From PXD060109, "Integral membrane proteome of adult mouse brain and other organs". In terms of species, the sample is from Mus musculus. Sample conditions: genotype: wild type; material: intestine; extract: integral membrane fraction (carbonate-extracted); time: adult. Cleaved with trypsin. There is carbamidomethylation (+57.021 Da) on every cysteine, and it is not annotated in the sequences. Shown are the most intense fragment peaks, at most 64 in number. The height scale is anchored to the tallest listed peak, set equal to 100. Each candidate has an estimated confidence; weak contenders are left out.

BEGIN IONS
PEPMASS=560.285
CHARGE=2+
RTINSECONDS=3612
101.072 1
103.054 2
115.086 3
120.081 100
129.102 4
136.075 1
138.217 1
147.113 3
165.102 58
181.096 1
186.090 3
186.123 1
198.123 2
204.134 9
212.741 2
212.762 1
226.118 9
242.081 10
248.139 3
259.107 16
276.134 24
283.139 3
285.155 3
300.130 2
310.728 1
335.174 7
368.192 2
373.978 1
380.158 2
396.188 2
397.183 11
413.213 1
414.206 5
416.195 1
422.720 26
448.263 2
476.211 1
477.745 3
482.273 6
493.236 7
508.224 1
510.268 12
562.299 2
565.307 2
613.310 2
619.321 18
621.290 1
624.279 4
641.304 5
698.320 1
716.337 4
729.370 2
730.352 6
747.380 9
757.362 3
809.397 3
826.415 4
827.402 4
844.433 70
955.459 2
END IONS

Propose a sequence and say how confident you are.
FQPQGNIMGK (confidence 99%)

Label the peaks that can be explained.
y1 = 147.113 | y2 = 204.134 | y3 = 335.174 | y5 = 562.299 | y6 = 619.321 | y7 = 747.380 | y8 = 844.433 | y8++ = 422.720 | b2 = 276.134 | y1-H2O = 129.102 | y2-H2O = 186.123 | y7-NH3 = 730.352 | y8-NH3 = 827.402 | y8-NH3++ = 414.206 | b2-NH3 = 259.107 | a2 = 248.139 | int. QP-CO = 198.123 | int. QP = 226.118 | int. PQG = 283.139 | int. GNI = 285.155 | int. QGN = 300.130 | int. PQGN = 397.183 | int. QGNI = 413.213 | int. GNIM = 416.195 | int. PQGNI = 510.268 | int. PQGNIM = 641.304 | Imm-Q = 101.072 | Imm-F = 120.081

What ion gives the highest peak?
At m/z 120.081: Imm-F, corresponding to the immonium ion of phenylalanine.

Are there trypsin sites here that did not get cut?
No missed cleavages.

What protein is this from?
Solute carrier family 15 member 1 (Slc15a1, Q9JIP7), residues 226 to 235 (not unique: other genes encoding it, 1).